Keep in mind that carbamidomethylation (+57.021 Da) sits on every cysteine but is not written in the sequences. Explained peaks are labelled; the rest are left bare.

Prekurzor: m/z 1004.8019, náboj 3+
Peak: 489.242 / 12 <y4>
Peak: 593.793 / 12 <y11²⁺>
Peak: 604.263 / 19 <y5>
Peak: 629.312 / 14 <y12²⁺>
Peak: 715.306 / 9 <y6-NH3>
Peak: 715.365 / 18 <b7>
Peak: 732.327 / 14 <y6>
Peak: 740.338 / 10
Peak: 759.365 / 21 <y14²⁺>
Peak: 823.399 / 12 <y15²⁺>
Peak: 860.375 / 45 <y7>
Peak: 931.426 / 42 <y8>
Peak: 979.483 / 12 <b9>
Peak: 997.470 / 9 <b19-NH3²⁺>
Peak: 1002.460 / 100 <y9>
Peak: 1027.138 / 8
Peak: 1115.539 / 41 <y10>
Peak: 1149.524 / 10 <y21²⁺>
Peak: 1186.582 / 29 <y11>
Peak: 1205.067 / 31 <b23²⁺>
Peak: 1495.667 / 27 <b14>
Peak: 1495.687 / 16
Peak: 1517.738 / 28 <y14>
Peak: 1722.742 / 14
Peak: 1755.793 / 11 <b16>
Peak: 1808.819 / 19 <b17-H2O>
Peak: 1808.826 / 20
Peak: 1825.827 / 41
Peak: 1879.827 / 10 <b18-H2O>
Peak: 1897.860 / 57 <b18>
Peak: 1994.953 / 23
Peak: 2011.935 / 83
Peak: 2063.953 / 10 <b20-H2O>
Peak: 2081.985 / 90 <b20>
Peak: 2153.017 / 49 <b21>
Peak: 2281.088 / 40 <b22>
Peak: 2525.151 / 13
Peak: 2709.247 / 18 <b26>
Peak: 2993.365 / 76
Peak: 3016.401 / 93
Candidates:
1) GRTDVSVTYDSADQPYAAIAAQQDGQER, 99%
Calculated mass: 3011.3857 Da
Intensity explained: 67%
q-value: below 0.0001
Protein match: LptE superfamily protein (CCNA_03866, A0A0H3CG81)
Residues: 116-143
Taxon: Caulobacter vibrioides

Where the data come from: In terms of species, the sample is from Caulobacter vibrioides NA1000. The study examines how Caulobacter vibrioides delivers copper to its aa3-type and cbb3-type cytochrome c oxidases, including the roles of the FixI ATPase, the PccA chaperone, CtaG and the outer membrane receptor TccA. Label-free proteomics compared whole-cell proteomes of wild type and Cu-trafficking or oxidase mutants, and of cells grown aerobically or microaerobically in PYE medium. Recorded for this sample: strain: NA1000; material: whole cells. The enzyme used for digestion was trypsin. Data acquired on timsTOF Pro.